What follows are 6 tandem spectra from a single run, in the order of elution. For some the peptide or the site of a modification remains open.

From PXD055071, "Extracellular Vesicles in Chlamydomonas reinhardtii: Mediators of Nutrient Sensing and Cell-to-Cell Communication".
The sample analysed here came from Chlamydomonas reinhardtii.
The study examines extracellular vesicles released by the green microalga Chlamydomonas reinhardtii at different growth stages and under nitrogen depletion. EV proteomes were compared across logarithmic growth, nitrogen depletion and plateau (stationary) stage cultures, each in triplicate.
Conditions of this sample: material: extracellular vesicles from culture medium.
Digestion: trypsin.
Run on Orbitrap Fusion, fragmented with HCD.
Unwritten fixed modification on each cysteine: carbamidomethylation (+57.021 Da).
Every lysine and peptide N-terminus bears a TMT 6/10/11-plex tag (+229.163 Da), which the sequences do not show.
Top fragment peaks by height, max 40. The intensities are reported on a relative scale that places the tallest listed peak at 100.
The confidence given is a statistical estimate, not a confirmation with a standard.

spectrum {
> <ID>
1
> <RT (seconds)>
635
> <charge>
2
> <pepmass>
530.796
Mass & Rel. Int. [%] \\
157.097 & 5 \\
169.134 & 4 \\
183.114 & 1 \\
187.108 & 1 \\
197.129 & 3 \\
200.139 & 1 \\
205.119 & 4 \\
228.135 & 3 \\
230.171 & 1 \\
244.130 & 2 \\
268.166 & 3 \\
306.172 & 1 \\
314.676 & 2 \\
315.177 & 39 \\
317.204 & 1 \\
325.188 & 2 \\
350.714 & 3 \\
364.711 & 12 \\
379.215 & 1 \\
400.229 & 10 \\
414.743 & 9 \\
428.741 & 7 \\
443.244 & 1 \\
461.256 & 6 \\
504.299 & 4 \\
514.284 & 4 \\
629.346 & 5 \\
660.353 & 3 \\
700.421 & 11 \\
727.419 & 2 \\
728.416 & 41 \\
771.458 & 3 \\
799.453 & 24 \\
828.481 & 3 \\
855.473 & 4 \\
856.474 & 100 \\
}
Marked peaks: 205.119 y(2) | 317.204 b(1) | 461.256 b(3) | 629.346 b(5) | 728.416 b(6) | 799.453 b(7) | 856.474 b(8) | 187.108 y(2)-H2O | 244.130 y(3)-H2O | 443.244 b(3)-H2O | 514.284 b(4)-H2O | 700.421 a(6) | 771.458 a(7) | 828.481 a(8) | 157.097 internal GV | 169.134 internal PV-CO | 197.129 internal PV | 228.135 internal VAG | 268.166 internal APV | 325.188 internal PVAG | 230.171 tag ion
Proposed peptide: SGSAPVAGVS
Conf.: 0.99
Alternatives: n/a

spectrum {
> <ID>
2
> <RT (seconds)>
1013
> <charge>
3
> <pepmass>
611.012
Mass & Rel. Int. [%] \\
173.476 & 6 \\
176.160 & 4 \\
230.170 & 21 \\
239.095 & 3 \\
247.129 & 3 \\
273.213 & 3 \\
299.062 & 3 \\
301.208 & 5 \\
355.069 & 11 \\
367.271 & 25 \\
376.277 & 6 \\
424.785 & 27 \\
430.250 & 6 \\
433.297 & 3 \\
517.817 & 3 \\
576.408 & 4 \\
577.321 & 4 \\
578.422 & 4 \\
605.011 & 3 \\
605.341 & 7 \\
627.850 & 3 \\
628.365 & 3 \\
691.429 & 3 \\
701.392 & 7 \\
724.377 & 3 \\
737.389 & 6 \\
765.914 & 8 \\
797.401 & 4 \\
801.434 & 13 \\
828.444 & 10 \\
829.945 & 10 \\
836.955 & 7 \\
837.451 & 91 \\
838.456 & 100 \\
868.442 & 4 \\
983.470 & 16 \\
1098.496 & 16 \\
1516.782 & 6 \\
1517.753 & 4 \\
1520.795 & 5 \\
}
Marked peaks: none
Proposed peptide: no confident match

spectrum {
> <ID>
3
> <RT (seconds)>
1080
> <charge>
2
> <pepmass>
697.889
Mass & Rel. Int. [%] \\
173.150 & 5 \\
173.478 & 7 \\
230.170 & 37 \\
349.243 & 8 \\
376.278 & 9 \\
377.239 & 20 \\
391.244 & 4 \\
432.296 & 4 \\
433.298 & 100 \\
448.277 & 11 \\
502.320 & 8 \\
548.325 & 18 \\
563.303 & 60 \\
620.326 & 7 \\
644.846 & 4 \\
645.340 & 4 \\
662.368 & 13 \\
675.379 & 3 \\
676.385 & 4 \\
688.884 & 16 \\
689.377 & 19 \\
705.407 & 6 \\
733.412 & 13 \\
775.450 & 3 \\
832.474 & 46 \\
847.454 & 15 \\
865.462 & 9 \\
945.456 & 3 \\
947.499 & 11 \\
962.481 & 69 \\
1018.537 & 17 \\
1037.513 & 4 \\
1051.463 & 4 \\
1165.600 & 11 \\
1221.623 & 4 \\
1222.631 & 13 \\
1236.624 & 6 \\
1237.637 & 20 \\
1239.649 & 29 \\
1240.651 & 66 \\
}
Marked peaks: 376.278 y(1) | 433.298 y(2) | 548.325 y(3) | 662.368 y(4) | 775.450 y(5) | 832.474 y(6) | 947.499 y(7) | 1018.537 y(8) | 377.239 b(1) | 448.277 b(2) | 563.303 b(3) | 620.326 b(4) | 733.412 b(5) | 847.454 b(6) | 962.481 b(7) | 645.340 y(4)-NH3 | 945.456 b(7)-NH3 | 349.243 a(1) | 688.884 precursor-H2O++ | 689.377 precursor-NH3++ | 230.170 tag ion
Proposed peptide: FADGLNN[+0.9840]GK
Conf.: 0.99
Alternatives: n/a

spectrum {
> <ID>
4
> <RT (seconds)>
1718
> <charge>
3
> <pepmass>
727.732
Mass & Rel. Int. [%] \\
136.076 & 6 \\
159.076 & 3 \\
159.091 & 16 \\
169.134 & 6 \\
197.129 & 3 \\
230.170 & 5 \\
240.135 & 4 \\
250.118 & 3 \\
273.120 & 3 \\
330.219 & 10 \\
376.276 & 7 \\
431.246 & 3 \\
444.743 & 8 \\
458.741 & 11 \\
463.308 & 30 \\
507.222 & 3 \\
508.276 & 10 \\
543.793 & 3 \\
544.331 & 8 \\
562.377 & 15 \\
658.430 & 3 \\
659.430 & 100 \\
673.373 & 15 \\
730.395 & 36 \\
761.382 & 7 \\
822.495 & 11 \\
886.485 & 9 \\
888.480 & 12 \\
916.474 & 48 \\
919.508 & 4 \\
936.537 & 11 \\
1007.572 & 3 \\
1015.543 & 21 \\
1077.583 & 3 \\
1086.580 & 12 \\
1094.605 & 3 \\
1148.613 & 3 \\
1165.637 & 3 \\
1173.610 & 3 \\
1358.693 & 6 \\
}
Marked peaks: 376.276 y(1) | 463.308 y(2) | 562.377 y(3) | 659.430 y(4) | 330.219 y(4)++ | 822.495 y(5) | 936.537 y(6) | 1007.572 y(7) | 1094.605 y(8) | 1165.637 y(9) | 431.246 b(2) | 544.331 b(3) | 673.373 b(4) | 730.395 b(5) | 916.474 b(6) | 1015.543 b(7) | 1086.580 b(8) | 1173.610 b(9) | 1358.693 b(11) | 919.508 y(6)-NH3 | 1077.583 y(8)-NH3 | 1148.613 y(9)-NH3 | 888.480 a(6) | 159.076 internal AS | 169.134 internal PV-CO | 197.129 internal PV | 273.120 internal SAN | 136.076 Y immonium | 159.091 W immonium | 230.170 tag ion
Proposed peptide: NSIEGWVASANYPVSK via the M+1 peak
Conf.: 0.99
Alternatives: n/a

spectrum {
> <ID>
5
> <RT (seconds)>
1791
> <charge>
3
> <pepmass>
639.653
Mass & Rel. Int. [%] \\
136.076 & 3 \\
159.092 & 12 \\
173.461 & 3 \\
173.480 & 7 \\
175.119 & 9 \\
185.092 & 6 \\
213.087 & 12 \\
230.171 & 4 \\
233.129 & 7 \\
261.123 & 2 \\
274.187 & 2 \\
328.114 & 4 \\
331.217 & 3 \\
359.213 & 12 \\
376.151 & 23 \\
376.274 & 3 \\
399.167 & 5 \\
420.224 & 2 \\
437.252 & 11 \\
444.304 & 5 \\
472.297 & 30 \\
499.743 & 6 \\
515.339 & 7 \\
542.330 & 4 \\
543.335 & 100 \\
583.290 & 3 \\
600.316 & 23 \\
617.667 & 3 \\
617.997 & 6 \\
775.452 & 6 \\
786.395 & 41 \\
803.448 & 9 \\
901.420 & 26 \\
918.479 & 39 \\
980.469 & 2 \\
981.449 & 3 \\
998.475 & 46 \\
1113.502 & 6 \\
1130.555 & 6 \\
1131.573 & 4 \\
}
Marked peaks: 175.119 y(1) | 274.187 y(2) | 437.252 y(3) | 600.316 y(4) | 786.395 y(5) | 901.420 y(6) | 998.475 y(7) | 499.743 y(7)++ | 1113.502 y(8) | 359.213 b(1) | 472.297 b(2) | 543.335 b(3) | 803.448 b(5) | 918.479 b(6) | 1130.555 b(8) | 420.224 y(3)-NH3 | 583.290 y(4)-NH3 | 980.469 y(7)-H2O | 981.449 y(7)-NH3 | 331.217 a(1) | 444.304 a(2) | 515.339 a(3) | 775.452 a(5) | 185.092 internal DP-CO | 213.087 internal DP | 233.129 internal PY-CO | 261.123 internal PY | 328.114 internal DPD | 376.151 internal PYD | 399.167 internal PDW | 136.076 Y immonium | 159.092 W immonium | 230.171 tag ion
Proposed peptide: ELAPYDPDWYYVR via the M+1 peak
Conf.: 0.99
Alternatives: n/a

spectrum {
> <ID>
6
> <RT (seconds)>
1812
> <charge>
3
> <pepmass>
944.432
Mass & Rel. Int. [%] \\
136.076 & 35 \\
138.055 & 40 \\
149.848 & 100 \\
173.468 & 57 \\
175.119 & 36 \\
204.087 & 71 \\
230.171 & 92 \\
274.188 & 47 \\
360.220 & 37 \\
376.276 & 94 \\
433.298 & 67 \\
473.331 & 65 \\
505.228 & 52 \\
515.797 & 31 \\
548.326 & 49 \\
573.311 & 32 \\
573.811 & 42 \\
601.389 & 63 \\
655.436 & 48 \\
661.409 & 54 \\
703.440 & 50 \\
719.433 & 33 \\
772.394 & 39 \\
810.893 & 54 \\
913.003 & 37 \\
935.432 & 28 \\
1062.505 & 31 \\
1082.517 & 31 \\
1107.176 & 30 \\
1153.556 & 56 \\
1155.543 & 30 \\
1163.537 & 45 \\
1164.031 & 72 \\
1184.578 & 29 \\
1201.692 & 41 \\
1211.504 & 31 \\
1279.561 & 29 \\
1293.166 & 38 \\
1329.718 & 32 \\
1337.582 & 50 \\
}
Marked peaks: 175.119 y(1) | 274.188 y(2) | 515.797 y(8)++ | 573.311 y(9)++ | 810.893 y(14)++ | 1163.537 y(20)++ | 505.228 b(2) | 772.394 b(5) | 136.076 Y immonium | 230.171 tag ion | 573.811 y(9)++ isotope | 1164.031 y(20)++ isotope
Proposed peptide: CDGPLCYDMSAADDFLNRPEVR via the M+1 peak
Conf.: 0.90
Alternatives: n/a